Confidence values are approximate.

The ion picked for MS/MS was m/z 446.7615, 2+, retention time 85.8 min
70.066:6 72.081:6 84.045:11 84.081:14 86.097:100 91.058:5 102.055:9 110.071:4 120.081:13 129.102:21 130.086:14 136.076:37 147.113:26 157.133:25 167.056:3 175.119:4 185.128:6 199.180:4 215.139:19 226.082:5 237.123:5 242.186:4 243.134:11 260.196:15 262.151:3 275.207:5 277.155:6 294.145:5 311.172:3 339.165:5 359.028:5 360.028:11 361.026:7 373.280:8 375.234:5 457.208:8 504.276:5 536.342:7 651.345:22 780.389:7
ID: ENLYIIK (0.75); else ENIYLLK (0.20)
The sequence fits with Ile and with Leu.
Interpreted peaks for the first candidate: immonium L/I 86.097 | immonium Y 136.076 | y_1 147.113 | y_1-H2O 129.102 | y_2 260.196 | immonium K-NH3 84.081 | y_1-NH3 130.086 | immonium E-H2O 84.045 | a_1 102.055 | y_3 373.280 | y_4 536.342 | LY internal 277.155 | b_3-H2O 339.165 | b_2-H2O 226.082 | y_2-H2O 242.186
Likely co-fragmented peptide: IEFEISR (2+), giving y_1 175.119 | b_2 243.134 | y_2 262.151 | y_3 375.234 | y_4 504.276 | y_5 651.345 | y_6 780.389

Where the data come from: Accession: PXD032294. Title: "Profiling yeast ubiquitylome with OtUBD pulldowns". organism=Saccharomyces cerevisiae. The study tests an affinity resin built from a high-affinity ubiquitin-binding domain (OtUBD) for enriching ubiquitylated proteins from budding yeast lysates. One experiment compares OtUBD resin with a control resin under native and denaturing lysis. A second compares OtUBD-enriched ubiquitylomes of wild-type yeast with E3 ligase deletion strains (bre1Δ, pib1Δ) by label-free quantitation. Sample conditions: material: whole cell lysate, affinity pulldown eluate; medium: YPD; time: mid-exponential phase. Cleaved with trypsin. Measurements were performed with Q Exactive as the instrument.